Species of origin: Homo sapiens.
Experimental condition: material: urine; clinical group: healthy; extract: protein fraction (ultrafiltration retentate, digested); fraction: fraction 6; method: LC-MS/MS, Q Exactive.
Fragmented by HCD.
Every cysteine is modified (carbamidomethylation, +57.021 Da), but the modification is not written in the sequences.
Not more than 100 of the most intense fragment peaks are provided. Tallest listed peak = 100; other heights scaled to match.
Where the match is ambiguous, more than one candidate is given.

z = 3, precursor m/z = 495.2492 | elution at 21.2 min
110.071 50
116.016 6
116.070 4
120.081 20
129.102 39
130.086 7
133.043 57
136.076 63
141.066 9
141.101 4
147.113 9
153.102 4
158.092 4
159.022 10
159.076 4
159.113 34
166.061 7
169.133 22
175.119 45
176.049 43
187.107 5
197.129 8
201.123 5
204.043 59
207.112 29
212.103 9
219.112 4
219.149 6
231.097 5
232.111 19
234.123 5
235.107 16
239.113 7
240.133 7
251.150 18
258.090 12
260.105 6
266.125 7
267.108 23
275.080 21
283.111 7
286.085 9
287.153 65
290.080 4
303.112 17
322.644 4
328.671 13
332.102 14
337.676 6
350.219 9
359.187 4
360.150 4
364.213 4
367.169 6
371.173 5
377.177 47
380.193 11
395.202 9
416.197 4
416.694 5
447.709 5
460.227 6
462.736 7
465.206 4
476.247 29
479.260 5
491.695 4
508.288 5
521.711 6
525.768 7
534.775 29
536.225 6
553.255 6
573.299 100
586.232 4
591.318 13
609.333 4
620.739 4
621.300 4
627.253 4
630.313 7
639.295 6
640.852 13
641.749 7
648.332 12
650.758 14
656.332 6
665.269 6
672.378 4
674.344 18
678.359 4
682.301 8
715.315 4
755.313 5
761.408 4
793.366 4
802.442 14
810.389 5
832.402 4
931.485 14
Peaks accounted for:
y1+: 175.119
y3+: 377.177
y4+: 476.247
y5+: 573.299
y5++: 287.153
y6+: 674.344
y6++: 337.676
y7+: 802.442
y8+: 931.485
y9++: 534.775
y10++: 591.318
y11++: 640.852
b1+: 204.043
b2+: 303.112
b3+: 416.197
b4+: 553.255
b5+: 682.301
b6+: 810.389
y1-NH3+: 158.092
y3-NH3+: 360.150
y6-H2O+: 656.332
y6-H2O++: 328.671
y9-H2O++: 525.768
b6-NH3+: 793.366
b7-NH3++: 447.709
a1+: 176.049
int. VS-CO: 159.113
int. PV-CO: 169.133
int. VS: 187.107
int. PV: 197.129
int. HE-CO: 239.113
int. LH: 251.150
int. HE: 267.108
int. VLH: 350.219
int. LHE: 380.193
int. HEK: 395.202
int. VLHE: 479.260
int. LHEK: 508.288
imm. H: 110.071
imm. C(cam): 133.043
ID: (+43.01)-CVLHEKTPVSDR
Estimated confidence: 0.99
Other possibilities: none
Modified residues: carbamylation on the N-terminus | Monoisotopic mass: 1482.7249 Da | Precursor mass error: +0.6 ppm | Matched intensity: 61% | Bond coverage: 10 of 11 | Precursor neutral mass: 1482.726 Da | Order not fixed by the main ion series: S10-D11